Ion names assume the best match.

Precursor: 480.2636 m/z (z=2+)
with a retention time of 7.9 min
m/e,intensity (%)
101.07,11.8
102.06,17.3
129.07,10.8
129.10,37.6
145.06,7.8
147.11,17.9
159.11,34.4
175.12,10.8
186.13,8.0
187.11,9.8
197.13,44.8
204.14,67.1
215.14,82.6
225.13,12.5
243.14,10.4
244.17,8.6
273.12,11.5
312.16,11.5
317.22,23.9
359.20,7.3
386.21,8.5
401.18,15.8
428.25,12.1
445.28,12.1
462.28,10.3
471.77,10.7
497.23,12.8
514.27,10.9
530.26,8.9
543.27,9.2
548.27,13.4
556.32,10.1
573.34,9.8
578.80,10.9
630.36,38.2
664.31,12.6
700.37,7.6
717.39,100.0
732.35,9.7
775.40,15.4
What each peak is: y1 at 147.11, y2 at 204.14, y3 at 317.22, y4 at 445.28, y5 at 573.34, y6 at 630.36, y7 at 717.39, y7++ at 359.20, b2 at 243.14, y1-H2O at 129.10, y2-H2O at 186.13, y2-NH3 at 187.11, y4-NH3 at 428.25, y5-NH3 at 556.32, y7-NH3 at 700.37, b2-H2O at 225.13, b3-H2O at 312.16, a1 at 102.06, a2 at 215.14, SG internal at 145.06, SGQ internal at 273.12, LSGQ internal at 386.21, SGQQ internal at 401.18, imm(Q) at 101.07
Candidates:
* ELSGQQIGK | firm, 99%
Modified residues: none
Backbone bonds with an ion: 7 of 8
Species: Acididesulfobacillus acetoxydans

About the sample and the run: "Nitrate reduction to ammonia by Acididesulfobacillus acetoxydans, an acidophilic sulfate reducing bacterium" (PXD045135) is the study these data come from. The sample comes from Acididesulfobacillus acetoxydans. Recorded for this sample: strain: DSM 29876; material: cells; medium: anoxic basal medium with glycerol and yeast extract; time: mid-exponential phase; treatment: nitrate as electron acceptor (20 mM nitrate). Digestion: trypsin. Spectra were acquired by HCD fragmentation; the instrument was Orbitrap Exploris 480.